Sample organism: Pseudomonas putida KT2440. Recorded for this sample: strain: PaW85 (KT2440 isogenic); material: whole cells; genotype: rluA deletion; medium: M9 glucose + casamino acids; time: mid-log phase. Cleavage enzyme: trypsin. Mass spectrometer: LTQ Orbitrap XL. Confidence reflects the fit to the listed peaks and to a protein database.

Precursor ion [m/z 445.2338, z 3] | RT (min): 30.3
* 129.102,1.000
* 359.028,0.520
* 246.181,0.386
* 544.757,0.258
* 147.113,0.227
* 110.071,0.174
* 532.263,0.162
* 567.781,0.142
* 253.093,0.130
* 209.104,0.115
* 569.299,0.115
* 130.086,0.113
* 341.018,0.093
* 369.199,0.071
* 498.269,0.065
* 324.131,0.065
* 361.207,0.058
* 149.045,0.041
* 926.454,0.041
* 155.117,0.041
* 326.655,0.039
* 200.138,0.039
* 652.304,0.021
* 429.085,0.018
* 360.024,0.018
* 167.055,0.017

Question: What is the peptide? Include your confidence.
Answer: AKAHDEIAHDVK - 99%

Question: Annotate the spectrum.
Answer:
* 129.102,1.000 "y1-H2O"
* 359.028,0.520 "none"
* 246.181,0.386 "y2"
* 544.757,0.258 "b10 2+"
* 147.113,0.227 "y1"
* 110.071,0.174 "Imm-H"
* 532.263,0.162 "y9 2+"
* 567.781,0.142 "y10 2+"
* 253.093,0.130 "internal HD"
* 209.104,0.115 "internal AH"
* 569.299,0.115 "y5"
* 130.086,0.113 "y1-NH3"
* 341.018,0.093 "none"
* 369.199,0.071 "none"
* 498.269,0.065 "y4"
* 324.131,0.065 "internal AHD"
* 361.207,0.058 "y3"
* 149.045,0.041 "none"
* 926.454,0.041 "y8"
* 155.117,0.041 "none"
* 326.655,0.039 "b6 2+"
* 200.138,0.039 "b2"
* 652.304,0.021 "b6"
* 429.085,0.018 "none"
* 360.024,0.018 "none"
* 167.055,0.017 "none"

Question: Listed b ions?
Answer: b2, b6 and b10.

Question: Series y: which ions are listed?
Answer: y1, y2, y3, y4, y5, y8, y9 and y10.

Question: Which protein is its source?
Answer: Fatty acid oxidation complex subunit alpha (fadB, Q88L02), residues 304 to 315.

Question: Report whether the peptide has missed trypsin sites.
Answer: The sequence shows 1: after K2.